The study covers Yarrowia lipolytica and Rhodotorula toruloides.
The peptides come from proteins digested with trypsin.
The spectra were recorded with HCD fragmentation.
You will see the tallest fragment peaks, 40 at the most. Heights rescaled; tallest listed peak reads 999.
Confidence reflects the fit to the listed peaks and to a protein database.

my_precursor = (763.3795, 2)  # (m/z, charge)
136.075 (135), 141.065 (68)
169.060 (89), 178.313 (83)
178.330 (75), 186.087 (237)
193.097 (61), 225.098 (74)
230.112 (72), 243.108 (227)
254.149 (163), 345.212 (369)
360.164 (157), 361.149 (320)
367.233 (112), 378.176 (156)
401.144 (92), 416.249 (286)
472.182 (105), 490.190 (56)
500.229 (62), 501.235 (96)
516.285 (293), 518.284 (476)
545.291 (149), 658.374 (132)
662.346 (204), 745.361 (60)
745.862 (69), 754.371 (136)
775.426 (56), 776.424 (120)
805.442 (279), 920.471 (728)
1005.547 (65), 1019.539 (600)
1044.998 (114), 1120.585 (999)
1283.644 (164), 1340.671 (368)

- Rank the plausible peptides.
  ANGYTVDFLEAPTK
ID confidence: 0.99
Other candidates: none

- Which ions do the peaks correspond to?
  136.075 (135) imm(Y), 141.065 (68) n/a
169.060 (89) b2-17, 178.313 (83) n/a
178.330 (75) n/a, 186.087 (237) b2
193.097 (61) n/a, 225.098 (74) b3-18
230.112 (72) n/a, 243.108 (227) b3
254.149 (163) n/a, 345.212 (369) y3
360.164 (157) n/a, 361.149 (320) n/a
367.233 (112) n/a, 378.176 (156) n/a
401.144 (92) n/a, 416.249 (286) y4
472.182 (105) n/a, 490.190 (56) b5-17
500.229 (62) n/a, 501.235 (96) n/a
516.285 (293) n/a, 518.284 (476) n/a
545.291 (149) y5, 658.374 (132) y6
662.346 (204) n/a, 745.361 (60) n/a
745.862 (69) n/a, 754.371 (136) precursor-18(2+)
775.426 (56) n/a, 776.424 (120) n/a
805.442 (279) y7, 920.471 (728) y8
1005.547 (65) n/a, 1019.539 (600) y9
1044.998 (114) n/a, 1120.585 (999) y10
1283.644 (164) y11, 1340.671 (368) y12

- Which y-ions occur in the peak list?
  y3, y4, y5, y6, y7, y8, y9, y10, y11 and y12.